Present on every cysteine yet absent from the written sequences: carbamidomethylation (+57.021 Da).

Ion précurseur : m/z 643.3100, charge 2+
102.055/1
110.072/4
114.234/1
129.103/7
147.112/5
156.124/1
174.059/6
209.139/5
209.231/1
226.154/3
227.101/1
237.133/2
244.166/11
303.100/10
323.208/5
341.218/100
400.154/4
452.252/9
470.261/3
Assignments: 147.11: y1 +K, 244.17: y2 +P, 341.22: y3 +P, 470.26: y4 +E, 129.10: y1-18, 226.15: y2-18, 323.21: y3-18, 452.25: y4-18, 227.10: internal EP, 102.06: immonium E
Assignment: TSPSAPSGMEPPK (confidence 90%)
PTMs: none | Backbone bonds with an ion: 4 of 12 | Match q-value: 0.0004 | Source protein: Usherin (USH2A, O75445) | Protein positions: 4527-4539 | Protein's organism: Homo sapiens | Order not fixed by the main ion series: T1-M9

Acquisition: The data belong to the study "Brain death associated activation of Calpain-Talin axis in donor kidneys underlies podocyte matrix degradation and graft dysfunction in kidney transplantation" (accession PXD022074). Derived from Homo sapiens. The sample: run type: fraction series; material: kidney cortex biopsy, pooled; fraction: gel slice 20. Proteolytic enzyme: trypsin. MS used: Q Exactive HF.